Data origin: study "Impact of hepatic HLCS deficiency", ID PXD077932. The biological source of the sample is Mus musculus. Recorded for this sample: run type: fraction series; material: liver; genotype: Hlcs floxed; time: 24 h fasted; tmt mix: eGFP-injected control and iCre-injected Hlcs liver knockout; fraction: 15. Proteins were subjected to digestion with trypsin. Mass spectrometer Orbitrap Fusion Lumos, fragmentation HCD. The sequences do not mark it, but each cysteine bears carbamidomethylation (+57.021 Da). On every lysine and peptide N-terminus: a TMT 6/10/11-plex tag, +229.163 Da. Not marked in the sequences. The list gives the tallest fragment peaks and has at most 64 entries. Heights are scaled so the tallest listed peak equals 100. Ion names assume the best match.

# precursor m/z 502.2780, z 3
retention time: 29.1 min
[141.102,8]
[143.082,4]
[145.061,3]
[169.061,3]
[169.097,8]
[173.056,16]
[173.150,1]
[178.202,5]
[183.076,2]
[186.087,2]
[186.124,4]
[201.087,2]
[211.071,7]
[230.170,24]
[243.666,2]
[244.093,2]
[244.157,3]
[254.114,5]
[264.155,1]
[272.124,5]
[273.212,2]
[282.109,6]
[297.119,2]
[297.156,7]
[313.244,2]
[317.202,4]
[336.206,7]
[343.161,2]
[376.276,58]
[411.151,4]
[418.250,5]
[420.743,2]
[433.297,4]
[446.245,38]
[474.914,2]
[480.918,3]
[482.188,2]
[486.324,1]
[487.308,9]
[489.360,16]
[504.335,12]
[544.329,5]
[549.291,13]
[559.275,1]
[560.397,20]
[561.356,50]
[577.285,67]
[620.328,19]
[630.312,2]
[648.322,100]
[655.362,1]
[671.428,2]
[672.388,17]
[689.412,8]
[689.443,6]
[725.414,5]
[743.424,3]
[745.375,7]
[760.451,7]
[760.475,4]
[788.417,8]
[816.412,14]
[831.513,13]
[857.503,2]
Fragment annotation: 376.276 (y1 +K); 504.335 (y2 +Q); 561.356 (y3 +G); 689.412 (y4 +Q); 760.451 (y5 +A); 857.503 (y6 +P); 317.202 (b1 +S); 446.245 (b2 +E); 577.285 (b3 +M); 648.322 (b4 +A); 745.375 (b5 +P); 816.412 (b6 +A); 486.324 (y2-H2O); 487.308 (y2-NH3); 244.157 (y2-NH3^2); 544.329 (y3-NH3); 672.388 (y4-NH3); 743.424 (y5-NH3); 420.743 (y6-NH3^2); 559.275 (b3-H2O); 630.312 (b4-H2O); 418.250 (a2); 549.291 (a3); 620.328 (a4); 788.417 (a6); 141.102 (int(AP-CO)); 169.097 (int(AP)); 186.087 (int(QG)); 297.156 (int(PAQ)); 230.170 (whole tag)
Interpretation: SEMAPAQGQK - firm, 99%
Molecular formula: C58[13C]8H111N15[15N]2O20S; Calculated monoisotopic mass: 1503.8121 Da; Explained intensity: 75%; Backbone bonds with an ion: 9 of 9; From protein: Ribosome-binding protein 1 (Rrbp1, Q99PL5); Protein's organism: Mus musculus; Precursor neutral mass: 1503.812 Da